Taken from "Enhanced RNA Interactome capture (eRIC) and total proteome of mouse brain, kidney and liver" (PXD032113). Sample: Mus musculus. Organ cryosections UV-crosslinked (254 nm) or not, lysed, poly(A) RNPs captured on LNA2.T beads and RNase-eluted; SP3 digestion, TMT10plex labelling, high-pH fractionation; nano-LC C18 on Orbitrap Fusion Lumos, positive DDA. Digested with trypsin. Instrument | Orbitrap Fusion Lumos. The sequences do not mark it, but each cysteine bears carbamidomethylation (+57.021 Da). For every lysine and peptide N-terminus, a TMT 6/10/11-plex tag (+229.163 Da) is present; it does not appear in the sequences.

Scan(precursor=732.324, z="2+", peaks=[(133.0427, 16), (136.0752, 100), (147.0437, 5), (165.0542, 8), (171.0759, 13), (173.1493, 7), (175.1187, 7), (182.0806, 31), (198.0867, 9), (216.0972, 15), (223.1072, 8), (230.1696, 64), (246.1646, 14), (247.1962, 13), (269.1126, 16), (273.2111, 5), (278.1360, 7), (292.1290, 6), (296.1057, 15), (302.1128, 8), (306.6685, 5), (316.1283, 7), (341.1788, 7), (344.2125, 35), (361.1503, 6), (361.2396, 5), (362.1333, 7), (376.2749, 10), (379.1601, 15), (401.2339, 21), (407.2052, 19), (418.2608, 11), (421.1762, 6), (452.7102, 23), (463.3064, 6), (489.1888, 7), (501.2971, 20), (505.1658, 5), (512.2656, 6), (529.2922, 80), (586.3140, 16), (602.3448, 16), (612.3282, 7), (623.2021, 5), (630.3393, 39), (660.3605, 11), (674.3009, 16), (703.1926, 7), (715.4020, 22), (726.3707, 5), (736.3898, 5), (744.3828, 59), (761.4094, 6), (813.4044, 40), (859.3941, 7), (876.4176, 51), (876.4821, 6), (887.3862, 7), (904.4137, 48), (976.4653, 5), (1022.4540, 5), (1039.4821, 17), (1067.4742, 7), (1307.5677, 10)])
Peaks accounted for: 182.0806 is y1 +Y, 269.1126 is y2 +S, 344.2125 is b1 +N, 401.2339 is b2 +G, 529.2922 is b3 +Q, 630.3393 is b4 +T, 744.3828 is b5 +N, 904.4137 is b6 +C, 1067.4742 is b7 +Y, 379.1601 is y3-H2O, 512.2656 is b3-NH3, 612.3282 is b4-H2O, 726.3707 is b5-H2O, 887.3862 is b6-NH3, 501.2971 is a3, 602.3448 is a4, 876.4176 is a6, 1039.4821 is a7, 198.0867 is int TN-H2O, 216.0972 is int TN, 292.1290 is int YQ, 133.0427 is imm(C(cam)), 136.0752 is imm(Y), 230.1696 is intact tag
Proposed peptide: NGQTNCYQSY (secure, 99%)
Formula: C58[13C]4H91N16[15N]O22S; Share of listed intensity explained: 63%; Species: Bos taurus; Neutral mass: 1462.633 Da; Cleavage: one end was not made by the enzyme; Stretches of unproven order: none